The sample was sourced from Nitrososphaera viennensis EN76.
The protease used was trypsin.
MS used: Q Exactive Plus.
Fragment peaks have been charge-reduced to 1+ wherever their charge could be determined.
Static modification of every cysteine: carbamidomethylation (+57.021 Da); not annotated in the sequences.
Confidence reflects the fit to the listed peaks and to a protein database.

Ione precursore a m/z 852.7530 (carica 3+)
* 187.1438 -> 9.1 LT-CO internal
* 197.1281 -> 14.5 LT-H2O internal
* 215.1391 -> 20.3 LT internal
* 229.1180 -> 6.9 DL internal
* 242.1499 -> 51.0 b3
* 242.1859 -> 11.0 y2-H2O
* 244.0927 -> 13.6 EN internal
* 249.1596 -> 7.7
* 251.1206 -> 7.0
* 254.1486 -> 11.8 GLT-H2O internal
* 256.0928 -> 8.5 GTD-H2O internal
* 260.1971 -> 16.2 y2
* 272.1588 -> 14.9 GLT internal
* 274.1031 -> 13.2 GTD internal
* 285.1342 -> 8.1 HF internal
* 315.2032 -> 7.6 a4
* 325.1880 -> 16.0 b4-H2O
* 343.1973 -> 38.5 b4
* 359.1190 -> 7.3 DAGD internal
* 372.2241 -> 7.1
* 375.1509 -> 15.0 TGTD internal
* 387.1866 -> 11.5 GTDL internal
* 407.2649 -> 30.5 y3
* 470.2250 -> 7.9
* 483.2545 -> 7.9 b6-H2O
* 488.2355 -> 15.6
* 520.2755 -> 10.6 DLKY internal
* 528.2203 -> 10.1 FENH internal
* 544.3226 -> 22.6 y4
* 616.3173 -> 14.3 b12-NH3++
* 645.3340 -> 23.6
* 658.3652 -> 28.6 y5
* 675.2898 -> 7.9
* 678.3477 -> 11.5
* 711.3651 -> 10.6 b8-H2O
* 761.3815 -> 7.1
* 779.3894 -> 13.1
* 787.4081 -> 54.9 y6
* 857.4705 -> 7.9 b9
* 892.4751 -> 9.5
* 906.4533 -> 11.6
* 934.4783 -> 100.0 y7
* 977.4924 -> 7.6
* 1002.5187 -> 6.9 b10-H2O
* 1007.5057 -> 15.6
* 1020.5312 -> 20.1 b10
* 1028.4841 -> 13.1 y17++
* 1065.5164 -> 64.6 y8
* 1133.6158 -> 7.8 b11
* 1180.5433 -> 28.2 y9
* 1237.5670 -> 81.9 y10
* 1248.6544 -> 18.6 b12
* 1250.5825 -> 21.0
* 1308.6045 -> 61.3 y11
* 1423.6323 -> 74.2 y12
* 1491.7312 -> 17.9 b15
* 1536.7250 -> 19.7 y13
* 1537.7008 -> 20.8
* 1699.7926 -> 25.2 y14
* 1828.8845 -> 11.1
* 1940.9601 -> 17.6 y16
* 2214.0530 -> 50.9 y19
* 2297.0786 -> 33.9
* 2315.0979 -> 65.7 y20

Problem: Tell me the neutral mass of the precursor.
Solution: 2555.237 Da = 3 × (m/z − 1.00728).

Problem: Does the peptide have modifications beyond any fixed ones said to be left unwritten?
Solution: No, there is none to report.

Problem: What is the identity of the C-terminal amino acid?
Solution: The residue is lysine (K).

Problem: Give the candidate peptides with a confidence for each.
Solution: AGLTGTDLKYLDAGDMFENHFLK
Reliability: very strong

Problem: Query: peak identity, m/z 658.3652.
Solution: At m/z 658.3652 the ion is y5, which denotes the last 5 residues (NHFLK), charge 1+.

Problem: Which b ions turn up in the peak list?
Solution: b3, b4, b9, b10, b11, b12 and b15.

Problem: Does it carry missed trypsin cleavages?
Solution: 1, located after K9.

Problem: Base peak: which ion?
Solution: m/z 934.4783 is labelled y7, which refers to the last 7 residues (FENHFLK), charge 1+.